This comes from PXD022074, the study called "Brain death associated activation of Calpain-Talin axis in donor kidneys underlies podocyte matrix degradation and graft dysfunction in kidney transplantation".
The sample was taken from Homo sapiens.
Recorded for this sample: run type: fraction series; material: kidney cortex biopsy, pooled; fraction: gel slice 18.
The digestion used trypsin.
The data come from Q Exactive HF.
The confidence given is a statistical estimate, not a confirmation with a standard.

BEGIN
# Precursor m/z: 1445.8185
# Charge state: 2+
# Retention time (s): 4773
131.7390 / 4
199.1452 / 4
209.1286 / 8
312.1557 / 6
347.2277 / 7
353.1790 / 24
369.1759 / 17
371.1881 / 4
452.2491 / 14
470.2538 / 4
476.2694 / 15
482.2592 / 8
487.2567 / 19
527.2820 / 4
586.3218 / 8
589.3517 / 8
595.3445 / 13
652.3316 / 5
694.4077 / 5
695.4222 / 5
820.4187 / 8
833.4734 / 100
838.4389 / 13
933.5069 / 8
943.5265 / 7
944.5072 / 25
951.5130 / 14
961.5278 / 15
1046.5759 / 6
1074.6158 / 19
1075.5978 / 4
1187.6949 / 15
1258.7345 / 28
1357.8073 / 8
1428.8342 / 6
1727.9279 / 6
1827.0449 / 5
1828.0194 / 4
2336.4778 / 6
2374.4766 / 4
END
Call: (ac)-ALGSVGPVDLLVNNAAVALLQPFLEVTK
Match probability: 80%
Other possibilities: none close
Ions assigned: 199.1452 (a2), 209.1286 (b2-18), 312.1557 (internal PVD), 347.2277 (y3), 353.1790 (b4-18), 369.1759 (internal GPVD), 371.1881 (b4), 452.2491 (b5-18), 470.2538 (b5), 476.2694 (y4), 487.2567 (internal PFLE), 527.2820 (b6), 586.3218 (internal PFLEV), 589.3517 (y5), 820.4187 (b9-18), 833.4734 (y7), 838.4389 (b9), 933.5069 (b10-18), 943.5265 (y8-18), 944.5072 (y8-17), 951.5130 (b10), 961.5278 (y8), 1046.5759 (b11-18), 1074.6158 (y9), 1075.5978 (y20-18(2+)), 1187.6949 (y10), 1258.7345 (y11), 1357.8073 (y12), 1428.8342 (y13), 1827.0449 (y17)